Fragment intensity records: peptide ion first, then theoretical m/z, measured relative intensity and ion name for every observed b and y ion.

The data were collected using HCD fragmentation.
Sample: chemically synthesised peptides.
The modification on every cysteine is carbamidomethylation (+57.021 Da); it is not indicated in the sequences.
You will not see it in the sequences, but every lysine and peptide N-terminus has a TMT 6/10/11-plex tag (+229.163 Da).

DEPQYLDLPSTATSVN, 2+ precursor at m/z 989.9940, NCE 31
133.061 10 y1
232.129 10 y2
319.161 3 y3
345.197 8 b1
420.209 5 y4
474.240 24 b2
571.292 3 b3
592.294 2 y6
699.351 30 b4
776.378 22 y8
862.414 28 b5
889.463 2 y9
975.498 23 b6
1090.525 86 b7
1203.609 100 b8
1387.694 3 b10
1488.742 1 b11

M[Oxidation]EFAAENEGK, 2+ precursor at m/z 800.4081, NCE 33
376.276 44 y1
377.206 25 b1
433.297 100 y2
506.248 22 b2
562.340 19 y3
653.317 15 b3
676.383 49 y4
724.354 18 b4
805.425 47 y5
876.462 54 y6
924.433 7 b6
947.500 49 y7
1094.568 47 y8
1223.611 41 y9
1224.540 7 b9

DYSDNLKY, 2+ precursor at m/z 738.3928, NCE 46
182.081 3 y1
345.197 100 b1
508.260 26 b2
539.339 17 y2
595.292 19 b3
652.423 6 y3
710.319 96 b4
766.466 3 y4
824.362 46 b5
937.446 6 b6

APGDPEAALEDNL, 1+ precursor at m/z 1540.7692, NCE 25
301.207 9 b1
455.282 2 b3
570.308 100 b4
796.404 8 b6
867.441 7 b7
938.478 9 b8
971.468 16 y9
1051.562 10 b9
1180.605 10 b10
1240.569 38 y12
1295.632 18 b11
1409.675 5 b12

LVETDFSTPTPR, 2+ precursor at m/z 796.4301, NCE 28
175.119 9 y1
272.172 16 y2
343.254 75 b1
442.323 42 b2
470.272 17 y4
571.365 30 b3
658.352 5 y6
672.413 8 b4
805.420 100 y7
920.447 6 y8
934.508 8 b6
1021.495 19 y9
1122.588 13 b8
1150.537 18 y10
1249.606 25 y11
1320.688 8 b10